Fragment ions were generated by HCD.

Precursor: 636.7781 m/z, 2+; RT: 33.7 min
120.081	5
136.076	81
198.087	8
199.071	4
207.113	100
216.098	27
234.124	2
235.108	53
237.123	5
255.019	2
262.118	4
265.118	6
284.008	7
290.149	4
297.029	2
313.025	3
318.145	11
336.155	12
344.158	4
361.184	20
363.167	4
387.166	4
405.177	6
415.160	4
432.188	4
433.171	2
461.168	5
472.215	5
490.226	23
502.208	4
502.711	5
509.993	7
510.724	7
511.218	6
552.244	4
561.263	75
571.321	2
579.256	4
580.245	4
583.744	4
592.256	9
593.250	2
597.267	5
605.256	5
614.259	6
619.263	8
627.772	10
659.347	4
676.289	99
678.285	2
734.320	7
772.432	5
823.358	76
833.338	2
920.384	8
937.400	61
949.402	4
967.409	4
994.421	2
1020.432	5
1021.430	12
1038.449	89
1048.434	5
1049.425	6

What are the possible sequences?
AYTNFDAERDA - 99%

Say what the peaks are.
120.081 imm F
136.076 imm Y
198.087 int TN-18
207.113 a2
216.098 int TN
234.124 int NF-28
235.108 b2
237.123 int YT-28
262.118 int NF
265.118 int YT
318.145 b3-18
336.155 b3
344.158 y3-17
361.184 y3
363.167 int TNF
432.188 b4-18
433.171 b4-17
472.215 y4-18
490.226 y4
510.724 y9-18(2+)
511.218 y9-17(2+)
561.263 y5
579.256 b5-18
580.245 b5-17
583.744 b10-17(2+)
592.256 b10(2+)
597.267 b5
627.772 precursor-18(2+)
676.289 y6
823.358 y7
937.400 y8
1020.432 y9-18
1021.430 y9-17
1038.449 y9

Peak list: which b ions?
b2, b3, b5 and b10.